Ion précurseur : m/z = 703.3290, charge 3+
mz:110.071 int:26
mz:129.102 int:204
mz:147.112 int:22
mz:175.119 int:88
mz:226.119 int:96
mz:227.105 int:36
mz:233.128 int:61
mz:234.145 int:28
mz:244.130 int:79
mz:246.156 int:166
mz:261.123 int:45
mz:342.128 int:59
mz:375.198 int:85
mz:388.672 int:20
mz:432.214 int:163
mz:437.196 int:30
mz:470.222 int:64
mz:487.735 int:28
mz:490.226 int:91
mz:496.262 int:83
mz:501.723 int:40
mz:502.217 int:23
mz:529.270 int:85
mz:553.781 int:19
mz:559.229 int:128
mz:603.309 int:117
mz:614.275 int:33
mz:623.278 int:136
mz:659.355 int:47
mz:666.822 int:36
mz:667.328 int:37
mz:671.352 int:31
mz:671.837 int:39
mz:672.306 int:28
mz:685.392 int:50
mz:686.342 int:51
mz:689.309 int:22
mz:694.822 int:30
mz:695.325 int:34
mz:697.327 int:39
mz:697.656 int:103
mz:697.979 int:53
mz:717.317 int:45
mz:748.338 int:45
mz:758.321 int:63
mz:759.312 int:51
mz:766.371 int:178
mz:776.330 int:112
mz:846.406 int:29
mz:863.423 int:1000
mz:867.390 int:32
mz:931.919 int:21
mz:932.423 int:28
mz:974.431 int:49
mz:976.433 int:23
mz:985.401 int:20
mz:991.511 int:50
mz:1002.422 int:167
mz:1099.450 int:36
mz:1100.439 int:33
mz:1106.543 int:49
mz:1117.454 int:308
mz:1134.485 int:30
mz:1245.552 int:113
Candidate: KREDC[Carbamidomethyl]SPEDKPYIDEAR (confidence 99%)
Chemical formula: C87H138N26O33S
Monoisotopic mass: 2106.9640 Da
Error: +0.5 ppm
Backbone bonds with an ion: 13 of 16
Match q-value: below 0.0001
Species: Bos taurus
Measured neutral mass: 2106.965 Da
Ions assigned:
mz:110.071 int:26 "n/a"
mz:129.102 int:204 "n/a"
mz:147.112 int:22 "n/a"
mz:175.119 int:88 "y1"
mz:226.119 int:96 "n/a"
mz:227.105 int:36 "n/a"
mz:233.128 int:61 "internal PY-CO"
mz:234.145 int:28 "n/a"
mz:244.130 int:79 "internal DK"
mz:246.156 int:166 "y2"
mz:261.123 int:45 "internal PY"
mz:342.128 int:59 "internal PED"
mz:375.198 int:85 "y3"
mz:388.672 int:20 "b6++"
mz:432.214 int:163 "y7++"
mz:437.196 int:30 "b7++"
mz:470.222 int:64 "internal PEDK"
mz:487.735 int:28 "n/a"
mz:490.226 int:91 "y4"
mz:496.262 int:83 "y8++"
mz:501.723 int:40 "b8++"
mz:502.217 int:23 "n/a"
mz:529.270 int:85 "b4"
mz:553.781 int:19 "y9++"
mz:559.229 int:128 "b9++"
mz:603.309 int:117 "y5"
mz:614.275 int:33 "b10-H2O++"
mz:623.278 int:136 "b10++"
mz:659.355 int:47 "n/a"
mz:666.822 int:36 "y11++"
mz:667.328 int:37 "y11++ M+1"
mz:671.352 int:31 "n/a"
mz:671.837 int:39 "n/a"
mz:672.306 int:28 "n/a"
mz:685.392 int:50 "n/a"
mz:686.342 int:51 "n/a"
mz:689.309 int:22 "b5"
mz:694.822 int:30 "n/a"
mz:695.325 int:34 "n/a"
mz:697.327 int:39 "prec-H2O+++"
mz:697.656 int:103 "prec-NH3+++"
mz:697.979 int:53 "n/a"
mz:717.317 int:45 "n/a"
mz:748.338 int:45 "a6"
mz:758.321 int:63 "b6-H2O"
mz:759.312 int:51 "b6-NH3"
mz:766.371 int:178 "y6"
mz:776.330 int:112 "b6"
mz:846.406 int:29 "y7-NH3"
mz:863.423 int:1000 "y7"
mz:867.390 int:32 "b14++"
mz:931.919 int:21 "b15++"
mz:932.423 int:28 "b15++ M+1"
mz:974.431 int:49 "a8"
mz:976.433 int:23 "n/a"
mz:985.401 int:20 "b8-NH3"
mz:991.511 int:50 "y8"
mz:1002.422 int:167 "b8"
mz:1099.450 int:36 "b9-H2O"
mz:1100.439 int:33 "b9-NH3"
mz:1106.543 int:49 "y9"
mz:1117.454 int:308 "b9"
mz:1134.485 int:30 "n/a"
mz:1245.552 int:113 "b10"

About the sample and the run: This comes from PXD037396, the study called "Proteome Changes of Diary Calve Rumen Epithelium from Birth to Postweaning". Taxonomy: Bos taurus. Digestion protease: trypsin. The peptide ions were fragmented by HCD; the mass spectrometer was Q Exactive HF.